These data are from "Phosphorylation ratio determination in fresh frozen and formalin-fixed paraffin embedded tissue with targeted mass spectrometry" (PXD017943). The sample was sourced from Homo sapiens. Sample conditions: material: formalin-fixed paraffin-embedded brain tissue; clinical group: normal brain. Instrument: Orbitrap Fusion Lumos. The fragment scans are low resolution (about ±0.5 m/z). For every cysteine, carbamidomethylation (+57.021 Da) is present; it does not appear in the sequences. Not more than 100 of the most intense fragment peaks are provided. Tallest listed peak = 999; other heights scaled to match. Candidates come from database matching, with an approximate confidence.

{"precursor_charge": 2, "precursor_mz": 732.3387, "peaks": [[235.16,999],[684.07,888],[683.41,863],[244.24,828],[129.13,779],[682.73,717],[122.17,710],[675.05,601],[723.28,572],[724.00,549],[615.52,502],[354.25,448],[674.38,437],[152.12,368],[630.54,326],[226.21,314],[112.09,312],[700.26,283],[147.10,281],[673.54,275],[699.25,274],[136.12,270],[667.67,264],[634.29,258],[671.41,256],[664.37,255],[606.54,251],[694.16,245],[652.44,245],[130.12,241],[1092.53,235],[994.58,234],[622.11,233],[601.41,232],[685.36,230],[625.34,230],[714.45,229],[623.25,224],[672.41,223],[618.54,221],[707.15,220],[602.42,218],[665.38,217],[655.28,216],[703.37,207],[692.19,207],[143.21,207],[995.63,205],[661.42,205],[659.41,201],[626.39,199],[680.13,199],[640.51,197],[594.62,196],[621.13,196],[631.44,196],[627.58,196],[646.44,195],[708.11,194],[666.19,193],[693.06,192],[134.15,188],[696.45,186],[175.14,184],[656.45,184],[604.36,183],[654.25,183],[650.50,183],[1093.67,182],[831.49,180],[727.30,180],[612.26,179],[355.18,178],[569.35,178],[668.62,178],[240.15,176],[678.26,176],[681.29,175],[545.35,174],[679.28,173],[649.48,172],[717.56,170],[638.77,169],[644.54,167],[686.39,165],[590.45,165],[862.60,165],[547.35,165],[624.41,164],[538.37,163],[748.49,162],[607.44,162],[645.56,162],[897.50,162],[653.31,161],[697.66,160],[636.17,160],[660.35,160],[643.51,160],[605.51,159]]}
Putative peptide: HPHPGSSPET(+79.97)LPK (low, 60%) or HPHPGSS(+79.97)PETLPK (very low, 25%) or HPHPGS(+79.97)SPETLPK (very low, 10%)
From protein: Coiled-coil domain-containing protein 85A (CCDC85A, Q96PX6); Observed mass: 1462.663 Da
Peak assignments (first sequence): 129.13 [y1-H2O] | 147.10 [y1] | 226.21 [y2-H2O] | 235.16 [b2] | 244.24 [y2] | 354.25 [b3-H2O] | 538.37 [y4] | 569.35 [y5-H3PO4] | 615.52 [y11(2+)] | 683.41 [prec-H3PO4(2+)] | 700.26 [b7] | 723.28 [prec-H2O(2+)] | 897.50 [y9-H3PO4] | 994.58 [y10-H3PO4] | 1092.53 [y10] | 1093.67 [y10 13C]